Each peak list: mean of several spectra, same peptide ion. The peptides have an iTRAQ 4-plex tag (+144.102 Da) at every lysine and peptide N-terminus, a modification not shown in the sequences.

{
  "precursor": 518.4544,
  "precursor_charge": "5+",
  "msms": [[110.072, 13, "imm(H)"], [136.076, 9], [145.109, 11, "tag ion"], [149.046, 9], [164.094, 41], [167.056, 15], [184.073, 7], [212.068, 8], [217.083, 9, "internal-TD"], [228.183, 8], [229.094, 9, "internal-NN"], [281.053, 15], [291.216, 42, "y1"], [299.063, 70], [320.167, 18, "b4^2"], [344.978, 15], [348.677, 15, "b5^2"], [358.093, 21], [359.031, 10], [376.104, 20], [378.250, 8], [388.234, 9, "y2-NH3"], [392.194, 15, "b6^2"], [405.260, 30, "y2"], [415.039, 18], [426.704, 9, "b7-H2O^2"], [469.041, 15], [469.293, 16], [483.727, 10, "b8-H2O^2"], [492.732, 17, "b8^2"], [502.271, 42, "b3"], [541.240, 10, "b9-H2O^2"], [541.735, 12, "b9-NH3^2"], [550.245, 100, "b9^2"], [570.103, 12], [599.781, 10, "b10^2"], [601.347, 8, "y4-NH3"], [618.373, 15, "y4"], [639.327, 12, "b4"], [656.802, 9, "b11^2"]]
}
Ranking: {"DLEHGSSNDVNNNTDTLVNNK": 0.99}
PTMs: only the fixed ones
Calculated monoisotopic mass: 2587.2354 Da
Share of listed intensity explained: 57%
Bonds covered: 11 of 20
Protein's organism: Plasmodium falciparum
Order not shown by the fragments: D1-E3, S7-N8, N12-L17, V18-N19

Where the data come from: The sample material stems from Plasmodium falciparum. These are HCD spectra.